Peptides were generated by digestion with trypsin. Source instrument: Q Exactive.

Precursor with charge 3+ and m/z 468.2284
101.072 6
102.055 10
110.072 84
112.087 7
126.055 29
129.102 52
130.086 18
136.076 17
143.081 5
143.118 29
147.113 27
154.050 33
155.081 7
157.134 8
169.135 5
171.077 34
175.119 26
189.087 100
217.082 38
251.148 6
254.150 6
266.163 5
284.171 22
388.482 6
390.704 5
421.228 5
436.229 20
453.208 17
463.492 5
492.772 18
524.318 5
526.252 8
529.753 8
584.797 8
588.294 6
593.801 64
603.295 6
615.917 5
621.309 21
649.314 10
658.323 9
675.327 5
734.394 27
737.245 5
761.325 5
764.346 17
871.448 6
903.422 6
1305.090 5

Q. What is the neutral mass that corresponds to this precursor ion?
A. Taking the proton mass 1.00728 off the m/z and then multiplying by 3 gives 1401.663 Da.

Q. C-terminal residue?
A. Lysine, K.

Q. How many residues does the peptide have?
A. 12 residues long.

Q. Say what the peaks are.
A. y1 +K at 147.113; y2 +H at 284.171; y3 +H at 421.228; y5 +AE at 621.309; y6 +L at 734.394; y7 +H at 871.448; y7++ at 436.229; y8++ +I at 492.772; y10++ +SD at 593.801; y11++ +E at 658.323; b2 +SE at 217.082; y1-H2O at 129.102; y1-NH3 at 130.086; y2-H2O at 266.163; y5-H2O at 603.295; y10-H2O++ at 584.797; y11-H2O++ at 649.314; a2 at 189.087; int IH at 251.148; int SDIH at 453.208; imm(E) at 102.055; imm(H) at 110.072

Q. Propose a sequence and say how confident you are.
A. SESDIHLAEHHK [very strong, 99%]

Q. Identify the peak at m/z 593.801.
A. Ion: y10++. m/z: 593.801. Corresponds to the last 10 residues (SDIHLAEHHK), charge 2+.

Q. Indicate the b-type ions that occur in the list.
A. b2.